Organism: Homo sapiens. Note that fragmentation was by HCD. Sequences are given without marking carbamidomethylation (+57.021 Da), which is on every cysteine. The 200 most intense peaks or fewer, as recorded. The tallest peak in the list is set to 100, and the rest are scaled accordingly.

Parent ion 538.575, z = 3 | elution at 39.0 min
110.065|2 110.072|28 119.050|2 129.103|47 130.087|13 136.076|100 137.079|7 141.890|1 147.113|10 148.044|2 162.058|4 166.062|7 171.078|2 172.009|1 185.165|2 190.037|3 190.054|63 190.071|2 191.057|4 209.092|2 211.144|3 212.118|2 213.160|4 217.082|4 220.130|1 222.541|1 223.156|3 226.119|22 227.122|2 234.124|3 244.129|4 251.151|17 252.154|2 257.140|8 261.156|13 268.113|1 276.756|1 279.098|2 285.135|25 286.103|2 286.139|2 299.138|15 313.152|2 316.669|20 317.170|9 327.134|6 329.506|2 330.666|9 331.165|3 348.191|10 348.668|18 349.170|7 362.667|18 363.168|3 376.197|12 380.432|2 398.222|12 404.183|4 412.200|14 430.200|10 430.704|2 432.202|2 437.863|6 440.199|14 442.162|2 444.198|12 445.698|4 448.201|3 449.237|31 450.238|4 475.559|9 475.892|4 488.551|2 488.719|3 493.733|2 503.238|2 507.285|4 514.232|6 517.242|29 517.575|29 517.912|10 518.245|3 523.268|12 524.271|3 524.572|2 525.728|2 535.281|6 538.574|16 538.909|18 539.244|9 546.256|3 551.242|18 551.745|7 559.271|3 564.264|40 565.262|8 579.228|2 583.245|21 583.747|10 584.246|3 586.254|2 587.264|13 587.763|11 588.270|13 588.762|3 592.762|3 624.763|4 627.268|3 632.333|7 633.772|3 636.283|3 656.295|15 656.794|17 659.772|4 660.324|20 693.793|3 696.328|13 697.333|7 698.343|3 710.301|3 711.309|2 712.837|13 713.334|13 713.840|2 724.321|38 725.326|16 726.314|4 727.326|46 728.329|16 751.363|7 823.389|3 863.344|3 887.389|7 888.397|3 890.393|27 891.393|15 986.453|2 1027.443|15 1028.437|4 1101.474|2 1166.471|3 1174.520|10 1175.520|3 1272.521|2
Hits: {"[+42.0106]-M[+15.9949]LHFHYYDTSNK": "almost certain"}
Modified residues: acetylation on the N-terminus and oxidation on M1
Chemical formula: C73H100N18O22S
Monoisotopic mass: 1612.6980 Da
Share of listed intensity explained: 79%
Bond coverage: 11 of 11
Precursor neutral mass: 1612.703 Da
Annotation: 110.072: imm H | 129.103: y1-H2O+ | 130.087: y1-NH3+ | 136.076: imm Y | 137.079: imm Y isotope | 147.113: y1+ | 162.058: a1+ | 190.054: b1+ | 191.057: b1+ isotope | 217.082: internal DT | 223.156: internal LH-CO | 244.129: y2-NH3+ | 251.151: internal LH | 252.154: internal LH isotope | 261.156: y2+ | 279.098: internal YD | 285.135: b4-H2O++ | 299.138: internal YY-CO | 327.134: internal YY | 348.191: y3+ | 362.667: b5++ | 363.168: b5++ isotope | 376.197: b3-CH4SO+ | 398.222: internal LHF | 412.200: a3+ | 437.863: y10+++ | 440.199: b3+ | 442.162: internal YYD | 444.198: b6++ | 445.698: y7++ | 448.201: internal FHY | 449.237: y4+ | 450.238: y4+ isotope | 475.559: y11+++ | 475.892: y11+++ isotope | 514.232: y8++ | 517.242: prec-CH4SO+++ | 517.575: prec-CH4SO+++ isotope | 517.912: prec-CH4SO+++ 2nd isotope | 518.245: prec-CH4SO+++ 3rd isotope | 523.268: b4-CH4SO+ | 524.271: b4-CH4SO+ isotope | 525.728: b7++ | 535.281: internal LHFH | 538.574: prec+++ | 538.909: prec+++ isotope | 539.244: prec+++ 2nd isotope | 546.256: y5-H2O+ | 559.271: a4+ | 564.264: y5+ | 565.262: y5+ isotope | 583.245: b8++ | 583.747: b8++ isotope | 584.246: b8++ 2nd isotope | 587.264: b4+ | 624.763: b9-H2O++ | 633.772: b9++ | 656.295: y10++ | 656.794: y10++ isotope | 660.324: b5-CH4SO+ | 696.328: a5+ | 697.333: a5+ isotope | 698.343: a5+ 2nd isotope | 710.301: y6-NH3+ | 711.309: y6-NH3+ isotope | 712.837: y11++ | 713.334: y11++ isotope | 713.840: y11++ 2nd isotope | 724.321: b5+ | 725.326: b5+ isotope | 727.326: y6+ | 728.329: y6+ isotope | 823.389: b6-CH4SO+ | 887.389: b6+ | 888.397: b6+ isotope | 890.393: y7+ | 891.393: y7+ isotope | 986.453: b7-CH4SO+ | 1027.443: y8+ | 1028.437: y8+ isotope | 1174.520: y9+ | 1175.520: y9+ isotope